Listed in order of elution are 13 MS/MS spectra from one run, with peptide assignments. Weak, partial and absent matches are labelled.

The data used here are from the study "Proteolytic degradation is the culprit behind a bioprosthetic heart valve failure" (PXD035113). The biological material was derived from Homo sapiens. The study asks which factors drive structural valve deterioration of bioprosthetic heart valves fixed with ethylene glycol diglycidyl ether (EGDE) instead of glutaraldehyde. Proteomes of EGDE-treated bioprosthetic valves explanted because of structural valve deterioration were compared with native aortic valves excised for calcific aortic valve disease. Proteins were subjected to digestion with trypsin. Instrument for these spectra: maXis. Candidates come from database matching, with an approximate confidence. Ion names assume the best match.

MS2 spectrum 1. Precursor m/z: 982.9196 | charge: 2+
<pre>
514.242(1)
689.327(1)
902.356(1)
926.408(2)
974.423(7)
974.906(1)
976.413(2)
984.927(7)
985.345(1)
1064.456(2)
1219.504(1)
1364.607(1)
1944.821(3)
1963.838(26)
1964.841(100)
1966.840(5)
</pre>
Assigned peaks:
- 689.33: y7
- 1064.46: y12
- 1364.61: y14
- 1219.50: b13
- 974.42: prec-NH3++
- 1964.84: prec
First choice: NPSSAGSWNSGSSGPGSTGN[+0.9840]R (prob. 0.50) or other (prob. 0.50)

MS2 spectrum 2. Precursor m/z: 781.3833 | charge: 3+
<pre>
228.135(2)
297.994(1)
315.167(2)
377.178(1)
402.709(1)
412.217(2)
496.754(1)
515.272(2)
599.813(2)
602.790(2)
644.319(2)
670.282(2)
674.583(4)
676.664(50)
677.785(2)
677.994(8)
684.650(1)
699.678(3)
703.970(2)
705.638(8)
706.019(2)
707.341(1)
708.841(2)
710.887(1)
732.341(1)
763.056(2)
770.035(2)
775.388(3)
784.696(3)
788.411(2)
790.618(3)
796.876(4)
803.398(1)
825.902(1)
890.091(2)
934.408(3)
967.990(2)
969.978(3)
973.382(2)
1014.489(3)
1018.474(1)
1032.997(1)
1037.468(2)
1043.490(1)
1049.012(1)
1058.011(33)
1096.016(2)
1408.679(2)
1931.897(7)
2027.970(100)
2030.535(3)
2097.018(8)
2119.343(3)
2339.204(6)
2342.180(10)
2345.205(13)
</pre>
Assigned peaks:
- 496.75: y8++
- 602.79: y10++
- 732.34: y12++
- 2027.97: y17
- 1014.49: y17++
- 676.66: y17+++
- 1058.01: y18++
- 228.14: b2
- 315.17: b3
- 412.22: b4
- 2097.02: y18-H2O
- 1049.01: y18-H2O++
- 775.39: prec-H2O+++
First choice: NLSPPLEQC[+57.0215]VPDRGQQYQGR (prob. 0.90)

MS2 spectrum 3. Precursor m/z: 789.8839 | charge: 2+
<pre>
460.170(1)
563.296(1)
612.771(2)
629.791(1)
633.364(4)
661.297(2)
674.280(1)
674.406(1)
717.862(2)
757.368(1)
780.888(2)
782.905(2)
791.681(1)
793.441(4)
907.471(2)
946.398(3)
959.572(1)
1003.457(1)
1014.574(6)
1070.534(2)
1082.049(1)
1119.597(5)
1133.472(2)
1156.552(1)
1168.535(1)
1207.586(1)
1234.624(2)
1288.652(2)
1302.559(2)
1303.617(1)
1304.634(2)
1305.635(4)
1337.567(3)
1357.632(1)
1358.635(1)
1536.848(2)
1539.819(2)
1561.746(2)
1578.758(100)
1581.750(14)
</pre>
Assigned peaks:
- 633.36: y5
- 959.57: y8
- 1119.60: y9
- 1234.62: y10
- 717.86: y12++
- 460.17: b5
- 946.40: b9
- 1156.55: b11
- 1303.62: b12
- 1288.65: y11-NH3
- 780.89: prec-H2O++
- 1578.76: prec
First choice: SGEADC[+57.0215]GLRPLFEK (prob. 0.90)

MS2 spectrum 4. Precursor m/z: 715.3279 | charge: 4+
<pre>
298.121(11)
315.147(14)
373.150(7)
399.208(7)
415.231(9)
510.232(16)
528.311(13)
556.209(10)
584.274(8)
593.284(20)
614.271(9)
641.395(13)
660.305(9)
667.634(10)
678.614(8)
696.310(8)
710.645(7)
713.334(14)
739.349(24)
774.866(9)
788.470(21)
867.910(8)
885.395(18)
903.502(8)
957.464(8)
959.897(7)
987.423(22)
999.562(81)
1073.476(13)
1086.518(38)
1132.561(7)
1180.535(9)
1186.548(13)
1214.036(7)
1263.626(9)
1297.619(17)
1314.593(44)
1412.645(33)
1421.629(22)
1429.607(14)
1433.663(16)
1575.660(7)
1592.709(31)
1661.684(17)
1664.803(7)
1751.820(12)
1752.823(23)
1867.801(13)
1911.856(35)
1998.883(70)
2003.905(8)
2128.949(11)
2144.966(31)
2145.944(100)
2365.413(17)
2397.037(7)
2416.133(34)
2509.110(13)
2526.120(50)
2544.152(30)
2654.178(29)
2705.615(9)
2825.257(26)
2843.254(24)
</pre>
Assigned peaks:
- 1297.62: y10
- 1664.80: y13
- 1751.82: y14
- 1911.86: y15
- 1998.88: y16
- 2145.94: y17
- 1073.48: y17++
- 2416.13: y20
- 2544.15: y21
- 315.15: b2
- 614.27: b5
- 713.33: b6
- 774.87: y12-NH3++
- 867.91: y14-NH3++
- 2128.95: y17-NH3
- 2526.12: y21-H2O
- 2654.18: y22-H2O
- 298.12: b2-NH3
- 696.31: b6-NH3
- 1752.82: y14 isotope
First choice: WQQGNVFSC[+57.0215]SVMHEALH[+57.0215]NHYTQK (prob. 0.15) or WQQGNVFSC[+57.0215]SVMHEALHNH[+57.0215]YTQK (prob. 0.15) or other (prob. 0.70)

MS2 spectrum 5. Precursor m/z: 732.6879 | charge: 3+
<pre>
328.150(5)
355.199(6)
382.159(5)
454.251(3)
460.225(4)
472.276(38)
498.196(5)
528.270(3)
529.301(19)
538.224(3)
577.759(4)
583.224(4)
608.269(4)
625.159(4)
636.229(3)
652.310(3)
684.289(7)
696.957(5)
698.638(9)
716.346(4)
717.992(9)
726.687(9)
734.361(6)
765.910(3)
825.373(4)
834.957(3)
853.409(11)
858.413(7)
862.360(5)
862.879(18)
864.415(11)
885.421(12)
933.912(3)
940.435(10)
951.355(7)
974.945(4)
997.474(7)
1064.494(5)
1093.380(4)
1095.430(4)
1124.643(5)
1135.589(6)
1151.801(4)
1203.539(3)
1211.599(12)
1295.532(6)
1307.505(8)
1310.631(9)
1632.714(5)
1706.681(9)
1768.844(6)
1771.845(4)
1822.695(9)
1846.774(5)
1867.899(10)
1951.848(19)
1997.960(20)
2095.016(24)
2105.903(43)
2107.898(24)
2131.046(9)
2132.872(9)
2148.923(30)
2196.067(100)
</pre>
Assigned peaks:
- 472.28: y4
- 716.35: y6
- 853.41: y7
- 940.44: y8
- 1310.63: y11
- 885.42: y15++
- 1997.96: y17
- 2095.02: y18
- 328.15: b3
- 528.27: b5
- 862.88: b15++
- 726.69: prec-H2O+++
- 460.23: internal-VTC[+57.0215]V
First choice: TPEVTC[+57.0215]VVVD[+57.0215]VSHEDPEVK (prob. 0.65) or other (prob. 0.35)

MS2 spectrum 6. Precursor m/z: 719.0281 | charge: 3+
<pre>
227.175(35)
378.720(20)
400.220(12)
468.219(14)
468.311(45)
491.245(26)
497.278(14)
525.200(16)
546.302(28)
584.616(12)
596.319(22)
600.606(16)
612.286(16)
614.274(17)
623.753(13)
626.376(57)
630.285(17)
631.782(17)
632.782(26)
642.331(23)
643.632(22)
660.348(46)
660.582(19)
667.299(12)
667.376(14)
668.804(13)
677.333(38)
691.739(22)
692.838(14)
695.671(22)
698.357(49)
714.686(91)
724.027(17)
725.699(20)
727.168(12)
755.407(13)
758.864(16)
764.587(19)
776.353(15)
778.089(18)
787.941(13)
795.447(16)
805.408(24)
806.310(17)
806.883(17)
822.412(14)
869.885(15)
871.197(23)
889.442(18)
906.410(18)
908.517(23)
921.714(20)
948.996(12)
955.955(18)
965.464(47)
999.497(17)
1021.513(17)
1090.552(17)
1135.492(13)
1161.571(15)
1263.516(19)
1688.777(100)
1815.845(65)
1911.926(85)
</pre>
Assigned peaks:
- 660.35: y6
- 631.78: y11++
- 667.30: y12++
- 1815.85: y17
- 1021.51: y19++
- 227.18: b2
- 468.31: b4
- 642.33: y6-H2O
- 806.88: y15-H2O++
- 1911.93: y18-NH3
- 955.96: y18-H2O++
First choice: ILLQGTPVAQM[+15.9949]T[-18.0106]EDAVDAER (prob. 0.10) or ILLQGTPVAQM[+15.9949]TED[-18.0106]AVDAER (prob. 0.05) or ILLQGTPVAQM[+15.9949]TE[-18.0106]DAVDAER (prob. 0.05) or ILLQGTPVAQM[+15.9949]TEDAVD[-18.0106]AER (prob. 0.05) or other (prob. 0.75)

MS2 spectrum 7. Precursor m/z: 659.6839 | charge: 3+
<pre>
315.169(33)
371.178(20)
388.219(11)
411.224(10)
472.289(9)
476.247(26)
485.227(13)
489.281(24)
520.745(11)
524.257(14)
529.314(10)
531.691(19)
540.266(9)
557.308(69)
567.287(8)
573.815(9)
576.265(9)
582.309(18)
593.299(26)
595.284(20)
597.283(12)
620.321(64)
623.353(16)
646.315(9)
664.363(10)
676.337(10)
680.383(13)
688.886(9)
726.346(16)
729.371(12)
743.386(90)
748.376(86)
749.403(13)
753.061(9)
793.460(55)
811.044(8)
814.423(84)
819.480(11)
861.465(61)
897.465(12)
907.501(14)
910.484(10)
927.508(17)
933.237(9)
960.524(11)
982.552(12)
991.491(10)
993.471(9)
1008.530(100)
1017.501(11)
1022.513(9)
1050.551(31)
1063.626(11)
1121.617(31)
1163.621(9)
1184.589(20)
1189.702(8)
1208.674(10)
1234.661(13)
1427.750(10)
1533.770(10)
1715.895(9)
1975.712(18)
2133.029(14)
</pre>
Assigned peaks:
- 557.31: y6
- 743.39: y7
- 814.42: y8
- 927.51: y9
- 1184.59: y11
- 623.35: b6
- 680.38: b7
- 793.46: b8
- 1050.55: b10
- 1163.62: b11
- 582.31: b11++
- 1234.66: b12
- 726.35: y7-NH3
- 910.48: y9-NH3
- 371.18: internal-LPC[+57.0215]
First choice: LAVTTHGLPC[+57.0215]LAWAS[-18.0106]AQAK (prob. 0.35) or other (prob. 0.65)

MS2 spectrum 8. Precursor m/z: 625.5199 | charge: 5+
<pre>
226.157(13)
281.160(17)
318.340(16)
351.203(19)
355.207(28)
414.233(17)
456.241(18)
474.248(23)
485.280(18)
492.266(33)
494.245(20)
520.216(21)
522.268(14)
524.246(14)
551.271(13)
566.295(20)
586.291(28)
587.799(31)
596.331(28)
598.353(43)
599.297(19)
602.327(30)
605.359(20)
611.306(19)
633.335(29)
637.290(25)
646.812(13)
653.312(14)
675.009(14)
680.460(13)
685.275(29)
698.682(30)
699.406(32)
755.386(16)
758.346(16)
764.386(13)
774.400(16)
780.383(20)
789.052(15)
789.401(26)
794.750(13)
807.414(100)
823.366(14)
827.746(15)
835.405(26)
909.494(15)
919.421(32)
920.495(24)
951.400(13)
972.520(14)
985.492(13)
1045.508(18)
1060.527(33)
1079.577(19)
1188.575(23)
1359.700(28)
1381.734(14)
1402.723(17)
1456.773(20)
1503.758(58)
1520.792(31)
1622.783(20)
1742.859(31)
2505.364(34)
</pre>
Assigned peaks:
- 355.21: y3
- 492.27: y4
- 605.36: y5
- 807.41: y7
- 920.50: y8
- 1359.70: y13
- 1456.77: y14
- 414.23: b4
- 485.28: b5
- 598.35: b6
- 699.41: b7
- 596.33: b12++
- 1520.79: b15
- 789.40: y7-H2O
- 1503.76: b15-NH3
First choice: KVADALTNAVAHVDDM[+15.9949]PN[-17.0265]ALSALSDLHAHK (prob. 0.25) or KVADALTN[-17.0265]AVAHVDDM[+15.9949]PNALSALSDLHAHK (prob. 0.05) or other (prob. 0.70)

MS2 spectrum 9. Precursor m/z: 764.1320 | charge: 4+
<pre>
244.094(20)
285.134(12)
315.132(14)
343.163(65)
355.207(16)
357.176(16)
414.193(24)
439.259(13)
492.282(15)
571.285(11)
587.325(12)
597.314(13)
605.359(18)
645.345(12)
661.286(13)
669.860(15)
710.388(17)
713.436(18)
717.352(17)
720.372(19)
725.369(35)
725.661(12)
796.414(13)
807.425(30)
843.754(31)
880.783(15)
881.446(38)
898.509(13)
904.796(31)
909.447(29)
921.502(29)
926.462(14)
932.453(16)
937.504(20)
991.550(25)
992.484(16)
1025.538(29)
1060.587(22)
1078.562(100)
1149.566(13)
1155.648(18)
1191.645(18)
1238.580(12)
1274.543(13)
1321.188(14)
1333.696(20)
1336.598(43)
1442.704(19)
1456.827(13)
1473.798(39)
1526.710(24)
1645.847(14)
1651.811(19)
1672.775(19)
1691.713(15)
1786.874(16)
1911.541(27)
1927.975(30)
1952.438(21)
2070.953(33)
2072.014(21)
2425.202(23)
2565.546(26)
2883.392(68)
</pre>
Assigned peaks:
- 355.21: y3
- 605.36: y5
- 720.37: y6
- 807.43: y7
- 991.55: y9
- 1078.56: y10
- 1191.65: y11
- 1473.80: y14
- 880.78: y25+++
- 343.16: b3
- 414.19: b4
- 725.37: b14++
- 587.33: y11-H2O++
- 909.45: y17-NH3++
First choice: [+57.0215]-VADALTNAVAHVDDMPNALSALSDLHAHK (prob. 0.15) or VADALTNAVAH[+57.0215]VDDMPNALSALSDLHAHK (prob. 0.10) or other (prob. 0.75)

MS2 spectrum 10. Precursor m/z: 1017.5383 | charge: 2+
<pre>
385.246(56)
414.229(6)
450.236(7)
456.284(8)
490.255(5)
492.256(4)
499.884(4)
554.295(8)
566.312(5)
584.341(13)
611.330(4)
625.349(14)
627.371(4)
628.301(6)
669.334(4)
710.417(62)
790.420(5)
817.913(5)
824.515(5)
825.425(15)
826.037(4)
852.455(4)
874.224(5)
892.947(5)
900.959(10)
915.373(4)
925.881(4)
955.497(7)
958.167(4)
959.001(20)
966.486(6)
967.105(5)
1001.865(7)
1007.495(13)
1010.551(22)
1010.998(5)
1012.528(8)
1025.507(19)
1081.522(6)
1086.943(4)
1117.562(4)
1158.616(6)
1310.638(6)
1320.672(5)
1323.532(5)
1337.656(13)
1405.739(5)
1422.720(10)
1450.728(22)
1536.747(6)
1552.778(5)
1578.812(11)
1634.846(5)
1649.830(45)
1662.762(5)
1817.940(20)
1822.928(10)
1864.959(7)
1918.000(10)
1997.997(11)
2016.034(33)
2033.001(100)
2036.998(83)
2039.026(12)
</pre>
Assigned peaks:
- 385.25: y4
- 456.28: y5
- 584.34: y6
- 1025.51: b8
- 1337.66: b11
- 669.33: b11++
- 1450.73: b12
- 1578.81: b13
- 1649.83: b14
- 825.43: b14++
- 1817.94: b16
- 959.00: b17++
- 1007.50: b8-H2O
- 900.96: b16-NH3++
- 554.30: internal-PTNIQ
First choice: ITYYHLSFPTNIQAPAVV (prob. 0.90)

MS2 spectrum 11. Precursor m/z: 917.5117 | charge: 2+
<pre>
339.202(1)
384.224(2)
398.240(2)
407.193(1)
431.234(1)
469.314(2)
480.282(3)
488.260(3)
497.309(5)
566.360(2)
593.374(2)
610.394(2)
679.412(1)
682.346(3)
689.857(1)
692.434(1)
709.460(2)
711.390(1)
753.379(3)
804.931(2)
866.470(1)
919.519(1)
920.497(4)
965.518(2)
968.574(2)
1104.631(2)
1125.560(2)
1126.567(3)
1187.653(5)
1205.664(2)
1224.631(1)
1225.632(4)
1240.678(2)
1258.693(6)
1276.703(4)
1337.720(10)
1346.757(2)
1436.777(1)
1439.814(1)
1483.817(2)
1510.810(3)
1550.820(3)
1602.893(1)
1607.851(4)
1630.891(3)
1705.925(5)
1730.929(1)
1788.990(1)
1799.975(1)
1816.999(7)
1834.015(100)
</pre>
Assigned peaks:
- 488.26: y4
- 682.35: y5
- 753.38: y6
- 866.47: y7
- 965.52: y8
- 1125.56: y9
- 1224.63: y10
- 1337.72: y11
- 1436.78: y12
- 1550.82: y13
- 1607.85: y14
- 398.24: b4
- 497.31: b5
- 610.39: b6
- 709.46: b7
- 968.57: b9
- 1346.76: b12
- 1483.82: b13
- 1630.89: b14
- 480.28: b5-NH3
- 593.37: b6-NH3
- 692.43: b7-NH3
- 469.31: a5
- 1602.89: a14
- 1834.02: prec
- 384.22: internal-LGNV
First choice: LLGNVLVC[+57.0215]VLAH[+57.0215]HFGK (prob. 0.75) or other (prob. 0.25)

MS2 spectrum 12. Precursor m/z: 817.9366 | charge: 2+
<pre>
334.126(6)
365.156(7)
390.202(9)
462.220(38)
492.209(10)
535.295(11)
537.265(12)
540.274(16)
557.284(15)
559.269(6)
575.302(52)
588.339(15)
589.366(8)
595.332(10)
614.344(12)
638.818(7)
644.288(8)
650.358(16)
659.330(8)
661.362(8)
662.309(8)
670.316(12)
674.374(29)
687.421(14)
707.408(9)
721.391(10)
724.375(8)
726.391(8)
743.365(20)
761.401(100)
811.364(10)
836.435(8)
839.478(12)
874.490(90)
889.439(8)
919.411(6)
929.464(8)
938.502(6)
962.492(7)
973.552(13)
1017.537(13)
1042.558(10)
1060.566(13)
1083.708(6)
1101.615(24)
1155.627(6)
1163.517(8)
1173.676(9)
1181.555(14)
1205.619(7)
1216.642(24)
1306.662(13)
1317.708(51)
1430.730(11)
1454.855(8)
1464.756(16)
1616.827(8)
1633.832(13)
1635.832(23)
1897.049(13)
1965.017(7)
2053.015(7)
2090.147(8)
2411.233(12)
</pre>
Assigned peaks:
- 334.13: y3
- 462.22: y4
- 575.30: y5
- 674.37: y6
- 761.40: y7
- 874.49: y8
- 973.55: y9
- 1101.62: y10
- 1216.64: y11
- 1317.71: y12
- 1464.76: y13
- 662.31: b6
- 1060.57: b10
- 557.28: y5-H2O
- 724.38: y13-NH3++
- 743.37: b7-H2O
- 1042.56: b10-H2O
- 1155.63: b11-H2O
- 492.21: internal-FTDQ
First choice: GIFTDQVLSVLKGEE (prob. 0.99)

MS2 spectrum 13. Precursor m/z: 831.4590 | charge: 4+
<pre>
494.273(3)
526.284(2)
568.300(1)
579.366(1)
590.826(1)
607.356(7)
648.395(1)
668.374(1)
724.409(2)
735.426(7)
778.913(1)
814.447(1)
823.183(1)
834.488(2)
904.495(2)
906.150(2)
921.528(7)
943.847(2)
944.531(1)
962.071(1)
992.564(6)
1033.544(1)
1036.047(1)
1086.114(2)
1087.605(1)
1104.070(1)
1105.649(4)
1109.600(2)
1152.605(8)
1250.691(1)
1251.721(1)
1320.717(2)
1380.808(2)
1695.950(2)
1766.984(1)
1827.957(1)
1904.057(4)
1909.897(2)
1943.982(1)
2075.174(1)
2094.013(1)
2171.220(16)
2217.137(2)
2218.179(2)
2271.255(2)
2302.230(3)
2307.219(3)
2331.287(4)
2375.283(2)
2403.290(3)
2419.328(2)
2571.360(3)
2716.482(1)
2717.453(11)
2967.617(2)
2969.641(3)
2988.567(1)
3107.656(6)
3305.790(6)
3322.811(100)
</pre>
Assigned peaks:
- 648.40: y6
- 735.43: y7
- 834.49: y8
- 921.53: y9
- 992.56: y10
- 1105.65: y11
- 1380.81: y13
- 1695.95: y16
- 1766.98: y17
- 1904.06: y18
- 668.37: y19+++
- 2171.22: y21
- 1086.11: y21++
- 724.41: y21+++
- 2419.33: y23
- 2716.48: y26
- 906.15: y26+++
- 943.85: y27+++
- 494.27: b5
- 607.36: b6
- 904.50: b9
- 526.28: b10++
- 1152.61: b11
- 1320.72: b13
- 778.91: b15++
- 814.45: b16++
- 1827.96: b18
- 1036.05: b20++
- 2218.18: b21
- 1109.60: b21++
- 2331.29: b22
- 2988.57: b29
- 1033.54: b10-H2O
- 2571.36: b25-NH3
- 579.37: a6
- 3322.81: prec
First choice: TLAAHLPAEFTPAVHASLDKFLASVSTVLTSK (prob. 0.99)